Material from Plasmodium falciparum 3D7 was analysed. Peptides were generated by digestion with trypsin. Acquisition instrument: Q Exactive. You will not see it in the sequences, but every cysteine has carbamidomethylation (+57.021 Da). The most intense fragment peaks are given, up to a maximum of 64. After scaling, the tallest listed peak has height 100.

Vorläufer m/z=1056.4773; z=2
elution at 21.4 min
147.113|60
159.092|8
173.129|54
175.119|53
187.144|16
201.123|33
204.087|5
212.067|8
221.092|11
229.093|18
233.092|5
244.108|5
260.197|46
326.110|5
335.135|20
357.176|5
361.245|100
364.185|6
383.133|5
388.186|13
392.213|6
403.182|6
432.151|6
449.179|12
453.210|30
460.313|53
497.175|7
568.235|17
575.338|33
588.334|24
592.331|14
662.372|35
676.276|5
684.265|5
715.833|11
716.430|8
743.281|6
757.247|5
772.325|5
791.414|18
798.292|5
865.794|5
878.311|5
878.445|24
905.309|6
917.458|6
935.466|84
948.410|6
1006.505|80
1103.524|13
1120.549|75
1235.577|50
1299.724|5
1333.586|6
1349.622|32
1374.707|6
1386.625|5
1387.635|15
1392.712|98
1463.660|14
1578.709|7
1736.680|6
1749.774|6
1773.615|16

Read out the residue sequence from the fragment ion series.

The precursor appears at m/z 1056.4773 with charge 2+; its neutral mass is 2110.940 Da.

The y-ion series, read from the C-terminus, with a start of 19.018 (water plus a proton):
y1 147.113: +128.095 = K
y2 260.197: +113.084 = L/I
y3 361.245: +101.048 = T
y4 460.313: +99.068 = V
y5 575.338: +115.025 = D
y6 662.372: +87.034 = S
y7 791.414: +129.042 = E
y8 878.445: +87.031 = S
y9 935.466: +57.021 = G
y10 1006.505: +71.039 = A
y11 1120.549: +114.044 = N
y12 1235.577: +115.028 = perhaps D
y13 1349.622: +114.045 = N
y14 1463.660: +114.038 = N
Last y -> MH+ (whole peptide): 648.29 = a stretch that the mass alone does not identify

From the N-terminus, the b series, with one proton (1.007) as its origin:
b2 201.123: +200.116 = a mass that would fit L/I + S, or T + V
b3 364.185: +163.062 = Y

Across the two ladders, b 364.185 to the complement of y 1463.660: 285.11 = a stretch that the mass alone does not identify

Result: <gap 200.116>Y<gap 285.11>NN<gap 115.028>NAGSESDVTLK, incomplete where a mass is shown. L is written for L/I.

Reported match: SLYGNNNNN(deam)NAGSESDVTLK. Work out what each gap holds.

200.116: SL, 200.116 by calculation
285.11: GNN, 285.107 by calculation
115.028: N(deam), 115.027 by calculation
Peptide mass: 2110.940 Da (calculated).

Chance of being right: 0.95
Matched peaks:
y1	147.11
a2	173.13
b2	201.12
YG internal	221.09
NN internal	229.09
y2	260.20
YGN internal	335.14
y3	361.25
b3	364.19
SDVT internal	403.18
YGNN internal	449.18
y4	460.31
y5	575.34
y6	662.37
y7	791.41
y8	878.45
y9-H2O	917.46
y9	935.47
y10	1006.51
y11-NH3	1103.52
y11	1120.55
y12	1235.58
y13	1349.62
y14	1463.66